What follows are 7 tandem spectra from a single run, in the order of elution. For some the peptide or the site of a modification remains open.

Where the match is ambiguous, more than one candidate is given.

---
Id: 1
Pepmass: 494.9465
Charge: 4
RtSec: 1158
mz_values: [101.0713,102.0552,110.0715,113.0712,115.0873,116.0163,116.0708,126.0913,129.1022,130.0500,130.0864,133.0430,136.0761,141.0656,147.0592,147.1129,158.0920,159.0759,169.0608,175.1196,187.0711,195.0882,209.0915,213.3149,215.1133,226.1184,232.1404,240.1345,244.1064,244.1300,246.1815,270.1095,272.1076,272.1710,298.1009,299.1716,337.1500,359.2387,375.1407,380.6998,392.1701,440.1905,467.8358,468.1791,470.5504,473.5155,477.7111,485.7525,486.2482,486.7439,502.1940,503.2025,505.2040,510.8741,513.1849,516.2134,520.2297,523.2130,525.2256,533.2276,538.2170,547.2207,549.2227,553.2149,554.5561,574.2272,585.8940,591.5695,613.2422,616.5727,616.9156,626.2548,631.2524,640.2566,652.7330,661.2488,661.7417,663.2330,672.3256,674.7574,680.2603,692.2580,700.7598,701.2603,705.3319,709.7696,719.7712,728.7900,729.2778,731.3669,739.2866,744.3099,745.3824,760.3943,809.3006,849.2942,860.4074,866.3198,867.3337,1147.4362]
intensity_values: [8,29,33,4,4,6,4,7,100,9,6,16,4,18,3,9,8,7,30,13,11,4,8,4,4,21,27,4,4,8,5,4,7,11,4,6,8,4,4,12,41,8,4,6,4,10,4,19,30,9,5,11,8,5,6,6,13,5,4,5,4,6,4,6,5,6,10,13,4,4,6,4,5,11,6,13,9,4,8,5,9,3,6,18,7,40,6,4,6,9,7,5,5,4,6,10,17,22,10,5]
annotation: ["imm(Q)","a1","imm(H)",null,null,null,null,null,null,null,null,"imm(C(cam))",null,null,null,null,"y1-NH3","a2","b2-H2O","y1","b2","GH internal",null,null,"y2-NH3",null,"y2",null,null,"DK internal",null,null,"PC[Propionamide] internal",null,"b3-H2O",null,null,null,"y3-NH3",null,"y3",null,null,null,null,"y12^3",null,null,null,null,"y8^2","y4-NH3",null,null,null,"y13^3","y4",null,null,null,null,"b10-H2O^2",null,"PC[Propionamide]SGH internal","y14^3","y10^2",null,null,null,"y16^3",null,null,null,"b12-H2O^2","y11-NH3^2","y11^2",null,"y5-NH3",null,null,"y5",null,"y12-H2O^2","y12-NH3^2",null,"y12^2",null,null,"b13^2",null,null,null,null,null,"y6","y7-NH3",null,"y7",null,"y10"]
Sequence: EGEDKPC[Propionamide]SGHGEC[Carbamidomethyl]QC[Carbamidomethyl]GR
ID confidence: good
Alternatives: none in contention
Precursor error: -0.1 ppm
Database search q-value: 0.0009

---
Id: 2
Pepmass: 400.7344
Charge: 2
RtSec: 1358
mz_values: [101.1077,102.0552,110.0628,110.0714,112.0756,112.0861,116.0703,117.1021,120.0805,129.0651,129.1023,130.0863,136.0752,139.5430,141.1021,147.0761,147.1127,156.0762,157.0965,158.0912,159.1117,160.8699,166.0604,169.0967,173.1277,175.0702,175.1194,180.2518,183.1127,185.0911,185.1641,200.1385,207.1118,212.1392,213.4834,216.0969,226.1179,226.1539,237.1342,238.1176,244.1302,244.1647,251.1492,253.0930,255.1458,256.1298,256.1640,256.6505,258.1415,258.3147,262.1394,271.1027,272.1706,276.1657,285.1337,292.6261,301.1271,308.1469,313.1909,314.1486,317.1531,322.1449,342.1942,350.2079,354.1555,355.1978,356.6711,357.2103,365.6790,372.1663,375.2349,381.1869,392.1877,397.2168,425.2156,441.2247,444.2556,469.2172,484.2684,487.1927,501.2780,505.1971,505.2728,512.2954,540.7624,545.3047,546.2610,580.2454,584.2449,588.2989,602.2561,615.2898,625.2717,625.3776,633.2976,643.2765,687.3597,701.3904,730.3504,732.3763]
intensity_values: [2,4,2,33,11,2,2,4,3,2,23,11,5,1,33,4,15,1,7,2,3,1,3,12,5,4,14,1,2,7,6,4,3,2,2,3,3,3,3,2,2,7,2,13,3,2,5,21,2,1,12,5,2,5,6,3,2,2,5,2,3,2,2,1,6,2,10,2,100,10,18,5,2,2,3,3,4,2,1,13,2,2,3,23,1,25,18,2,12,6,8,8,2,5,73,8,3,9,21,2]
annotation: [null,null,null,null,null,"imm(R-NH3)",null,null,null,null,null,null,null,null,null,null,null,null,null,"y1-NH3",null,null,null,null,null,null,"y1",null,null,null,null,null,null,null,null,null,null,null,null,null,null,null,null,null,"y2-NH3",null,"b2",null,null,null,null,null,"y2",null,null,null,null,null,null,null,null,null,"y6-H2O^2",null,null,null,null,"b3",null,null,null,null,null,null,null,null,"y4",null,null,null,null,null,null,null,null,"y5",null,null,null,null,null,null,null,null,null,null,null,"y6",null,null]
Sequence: VK[Formyl]TTAPR
ID confidence: speculative
Alternatives: [Formyl]-VKTTAPR [speculative]
These differ only in where the modification sits.

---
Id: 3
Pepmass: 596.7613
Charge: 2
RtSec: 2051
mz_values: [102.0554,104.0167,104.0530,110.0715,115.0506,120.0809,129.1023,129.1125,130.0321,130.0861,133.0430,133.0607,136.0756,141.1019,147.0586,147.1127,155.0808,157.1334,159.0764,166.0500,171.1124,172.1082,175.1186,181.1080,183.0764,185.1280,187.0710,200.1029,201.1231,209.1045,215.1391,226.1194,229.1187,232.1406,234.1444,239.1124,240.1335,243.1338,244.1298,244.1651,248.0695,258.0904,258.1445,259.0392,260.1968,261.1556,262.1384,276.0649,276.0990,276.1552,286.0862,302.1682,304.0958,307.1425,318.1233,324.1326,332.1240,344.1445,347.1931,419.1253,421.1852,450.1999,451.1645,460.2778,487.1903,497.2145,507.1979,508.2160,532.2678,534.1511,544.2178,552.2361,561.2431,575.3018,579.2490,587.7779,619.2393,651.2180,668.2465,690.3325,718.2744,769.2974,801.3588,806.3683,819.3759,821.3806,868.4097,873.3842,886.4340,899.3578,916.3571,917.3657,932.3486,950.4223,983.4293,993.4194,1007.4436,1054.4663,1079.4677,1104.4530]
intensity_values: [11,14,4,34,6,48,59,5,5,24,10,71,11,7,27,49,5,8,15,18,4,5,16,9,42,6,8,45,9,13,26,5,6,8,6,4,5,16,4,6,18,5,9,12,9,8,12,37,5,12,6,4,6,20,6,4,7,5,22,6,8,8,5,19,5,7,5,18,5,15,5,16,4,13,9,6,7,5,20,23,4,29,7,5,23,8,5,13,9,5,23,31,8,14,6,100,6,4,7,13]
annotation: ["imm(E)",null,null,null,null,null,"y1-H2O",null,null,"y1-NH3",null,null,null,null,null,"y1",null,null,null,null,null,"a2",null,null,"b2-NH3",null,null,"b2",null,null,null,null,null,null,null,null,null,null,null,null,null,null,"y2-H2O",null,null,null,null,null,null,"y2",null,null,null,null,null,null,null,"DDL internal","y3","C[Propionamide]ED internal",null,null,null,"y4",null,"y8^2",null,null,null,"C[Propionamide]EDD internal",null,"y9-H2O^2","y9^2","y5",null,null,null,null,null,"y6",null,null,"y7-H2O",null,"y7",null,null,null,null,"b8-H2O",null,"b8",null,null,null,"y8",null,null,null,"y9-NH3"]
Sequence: AQC[Propionamide]EDDLAEK
ID confidence: good
Alternatives: none in contention
Precursor error: +0.2 ppm
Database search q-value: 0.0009

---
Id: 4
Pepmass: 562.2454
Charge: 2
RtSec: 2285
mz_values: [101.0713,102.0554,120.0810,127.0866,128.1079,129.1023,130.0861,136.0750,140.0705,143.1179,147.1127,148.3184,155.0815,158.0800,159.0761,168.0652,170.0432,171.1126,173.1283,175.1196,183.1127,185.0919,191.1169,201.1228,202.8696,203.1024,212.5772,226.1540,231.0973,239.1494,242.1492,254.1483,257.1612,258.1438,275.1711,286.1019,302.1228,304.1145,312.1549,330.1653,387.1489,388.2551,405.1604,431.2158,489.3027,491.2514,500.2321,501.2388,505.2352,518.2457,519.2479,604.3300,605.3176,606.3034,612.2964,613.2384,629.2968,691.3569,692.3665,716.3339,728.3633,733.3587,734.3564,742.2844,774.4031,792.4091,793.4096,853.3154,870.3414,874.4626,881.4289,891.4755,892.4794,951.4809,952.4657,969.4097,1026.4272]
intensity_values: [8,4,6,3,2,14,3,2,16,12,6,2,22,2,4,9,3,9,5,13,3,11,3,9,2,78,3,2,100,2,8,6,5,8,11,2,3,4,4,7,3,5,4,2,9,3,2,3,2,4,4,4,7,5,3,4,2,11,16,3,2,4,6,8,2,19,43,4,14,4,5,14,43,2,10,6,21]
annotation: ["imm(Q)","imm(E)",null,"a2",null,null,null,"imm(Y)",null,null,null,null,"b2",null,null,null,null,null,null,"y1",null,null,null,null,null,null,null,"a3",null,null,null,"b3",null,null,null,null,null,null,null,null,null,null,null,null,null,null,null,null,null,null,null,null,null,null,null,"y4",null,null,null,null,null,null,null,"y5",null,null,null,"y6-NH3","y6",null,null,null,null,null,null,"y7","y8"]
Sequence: PGVQEC[Carbamidomethyl]YDR
ID confidence: good
Alternatives: none in contention
Precursor error: -0.1 ppm
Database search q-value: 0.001

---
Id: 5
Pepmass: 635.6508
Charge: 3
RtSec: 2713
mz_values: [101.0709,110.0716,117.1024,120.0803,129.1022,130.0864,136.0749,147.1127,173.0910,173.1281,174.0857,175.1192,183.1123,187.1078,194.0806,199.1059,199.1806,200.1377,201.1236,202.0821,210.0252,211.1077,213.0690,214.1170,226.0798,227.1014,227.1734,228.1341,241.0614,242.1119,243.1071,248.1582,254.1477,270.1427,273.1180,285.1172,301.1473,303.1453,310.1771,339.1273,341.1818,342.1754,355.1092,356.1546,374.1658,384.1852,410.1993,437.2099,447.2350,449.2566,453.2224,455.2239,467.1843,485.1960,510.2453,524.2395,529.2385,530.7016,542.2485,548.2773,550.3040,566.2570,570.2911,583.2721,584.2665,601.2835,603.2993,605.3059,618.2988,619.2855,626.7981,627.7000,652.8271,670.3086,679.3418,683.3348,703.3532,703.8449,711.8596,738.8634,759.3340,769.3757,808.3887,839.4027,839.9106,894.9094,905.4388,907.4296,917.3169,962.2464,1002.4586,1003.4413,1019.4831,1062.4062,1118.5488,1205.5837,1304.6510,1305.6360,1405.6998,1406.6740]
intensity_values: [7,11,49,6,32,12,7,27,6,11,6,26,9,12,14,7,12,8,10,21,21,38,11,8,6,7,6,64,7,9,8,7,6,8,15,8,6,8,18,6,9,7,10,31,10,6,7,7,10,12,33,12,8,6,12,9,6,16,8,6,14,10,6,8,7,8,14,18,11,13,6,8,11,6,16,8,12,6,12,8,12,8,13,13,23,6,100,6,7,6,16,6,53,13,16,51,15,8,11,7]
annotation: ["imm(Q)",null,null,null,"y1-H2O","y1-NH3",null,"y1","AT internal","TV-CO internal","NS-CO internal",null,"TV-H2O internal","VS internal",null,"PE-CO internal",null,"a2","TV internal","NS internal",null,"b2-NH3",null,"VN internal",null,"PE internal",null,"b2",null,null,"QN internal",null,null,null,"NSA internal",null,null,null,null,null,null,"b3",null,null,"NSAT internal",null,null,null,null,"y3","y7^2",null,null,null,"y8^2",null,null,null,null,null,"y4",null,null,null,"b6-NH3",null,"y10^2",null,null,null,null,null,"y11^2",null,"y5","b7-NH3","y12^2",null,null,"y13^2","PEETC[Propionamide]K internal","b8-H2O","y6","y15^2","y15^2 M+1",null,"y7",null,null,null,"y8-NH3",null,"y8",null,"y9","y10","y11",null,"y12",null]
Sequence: VQNSATVSVNPEETC[Propionamide]KK
ID confidence: fair
Alternatives: none in contention

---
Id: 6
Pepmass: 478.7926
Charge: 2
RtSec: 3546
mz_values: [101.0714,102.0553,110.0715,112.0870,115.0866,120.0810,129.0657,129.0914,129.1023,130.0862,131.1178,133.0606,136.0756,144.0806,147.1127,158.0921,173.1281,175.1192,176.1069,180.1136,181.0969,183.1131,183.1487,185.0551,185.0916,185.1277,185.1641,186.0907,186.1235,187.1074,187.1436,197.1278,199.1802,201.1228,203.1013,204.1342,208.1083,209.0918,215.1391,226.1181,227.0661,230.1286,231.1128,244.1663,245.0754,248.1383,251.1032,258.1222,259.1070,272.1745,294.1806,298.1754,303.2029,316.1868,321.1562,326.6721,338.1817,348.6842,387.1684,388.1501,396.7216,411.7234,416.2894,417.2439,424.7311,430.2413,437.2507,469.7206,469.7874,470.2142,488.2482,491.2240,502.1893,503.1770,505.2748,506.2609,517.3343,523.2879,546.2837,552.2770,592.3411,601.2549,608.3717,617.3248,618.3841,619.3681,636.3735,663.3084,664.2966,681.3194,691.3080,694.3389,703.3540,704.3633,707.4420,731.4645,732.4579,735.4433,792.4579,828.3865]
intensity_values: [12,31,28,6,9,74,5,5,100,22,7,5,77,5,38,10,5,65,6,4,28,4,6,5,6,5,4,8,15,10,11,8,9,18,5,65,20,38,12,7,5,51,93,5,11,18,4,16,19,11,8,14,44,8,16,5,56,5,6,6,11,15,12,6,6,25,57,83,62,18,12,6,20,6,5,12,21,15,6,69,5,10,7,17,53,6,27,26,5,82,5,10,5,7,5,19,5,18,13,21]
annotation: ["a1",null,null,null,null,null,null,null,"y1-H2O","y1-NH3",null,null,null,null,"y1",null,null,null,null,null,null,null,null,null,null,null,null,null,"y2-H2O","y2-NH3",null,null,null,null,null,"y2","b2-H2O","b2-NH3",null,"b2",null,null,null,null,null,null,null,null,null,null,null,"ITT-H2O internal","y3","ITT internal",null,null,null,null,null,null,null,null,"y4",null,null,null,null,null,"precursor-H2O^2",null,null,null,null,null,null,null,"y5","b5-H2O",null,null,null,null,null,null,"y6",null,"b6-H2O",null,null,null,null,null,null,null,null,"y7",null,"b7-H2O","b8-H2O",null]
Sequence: QPITTIVGK
ID confidence: firm
Alternatives: none in contention
Precursor error: +0.4 ppm
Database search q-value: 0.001

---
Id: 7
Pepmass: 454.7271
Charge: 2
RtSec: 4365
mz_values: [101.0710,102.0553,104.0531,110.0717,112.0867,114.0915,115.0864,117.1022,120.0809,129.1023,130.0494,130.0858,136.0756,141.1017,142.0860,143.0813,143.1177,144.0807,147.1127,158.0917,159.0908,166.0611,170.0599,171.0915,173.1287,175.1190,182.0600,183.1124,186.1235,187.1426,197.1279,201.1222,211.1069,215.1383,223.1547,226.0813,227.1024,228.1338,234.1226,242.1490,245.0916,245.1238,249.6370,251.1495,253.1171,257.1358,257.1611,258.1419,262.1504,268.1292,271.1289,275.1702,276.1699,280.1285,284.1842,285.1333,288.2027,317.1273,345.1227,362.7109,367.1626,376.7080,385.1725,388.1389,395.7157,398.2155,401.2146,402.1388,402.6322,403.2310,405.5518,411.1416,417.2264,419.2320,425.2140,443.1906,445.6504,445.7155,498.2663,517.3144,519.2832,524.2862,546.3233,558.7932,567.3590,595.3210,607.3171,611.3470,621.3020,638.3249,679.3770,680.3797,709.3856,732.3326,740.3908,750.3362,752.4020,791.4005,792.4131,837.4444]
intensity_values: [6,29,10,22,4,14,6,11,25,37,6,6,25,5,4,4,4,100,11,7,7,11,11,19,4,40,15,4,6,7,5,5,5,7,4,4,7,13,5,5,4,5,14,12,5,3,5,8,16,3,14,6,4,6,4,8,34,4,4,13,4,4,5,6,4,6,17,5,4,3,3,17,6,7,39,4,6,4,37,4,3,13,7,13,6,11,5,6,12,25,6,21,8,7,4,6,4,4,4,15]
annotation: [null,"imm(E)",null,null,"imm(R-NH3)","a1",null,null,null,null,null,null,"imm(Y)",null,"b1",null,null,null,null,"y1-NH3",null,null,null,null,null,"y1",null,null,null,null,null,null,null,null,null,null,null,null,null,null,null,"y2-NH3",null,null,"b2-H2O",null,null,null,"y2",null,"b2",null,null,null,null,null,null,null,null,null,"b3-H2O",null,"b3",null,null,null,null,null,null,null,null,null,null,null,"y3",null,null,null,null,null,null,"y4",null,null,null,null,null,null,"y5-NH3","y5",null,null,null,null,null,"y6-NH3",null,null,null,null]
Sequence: [Formyl]-IENVYSR
ID confidence: good
Alternatives: none in contention
Precursor error: -0.3 ppm
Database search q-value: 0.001

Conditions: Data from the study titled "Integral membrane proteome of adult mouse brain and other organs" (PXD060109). The sample analysed here came from Mus musculus. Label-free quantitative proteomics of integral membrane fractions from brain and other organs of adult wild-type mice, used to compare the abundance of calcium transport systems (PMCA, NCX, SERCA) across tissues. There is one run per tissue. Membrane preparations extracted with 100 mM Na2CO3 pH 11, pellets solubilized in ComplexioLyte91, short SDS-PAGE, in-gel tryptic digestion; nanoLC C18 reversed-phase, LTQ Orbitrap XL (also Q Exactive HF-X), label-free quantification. Recorded for this sample: genotype: wild type; material: intestine; extract: integral membrane fraction (carbonate-extracted); time: adult. Enzyme: trypsin.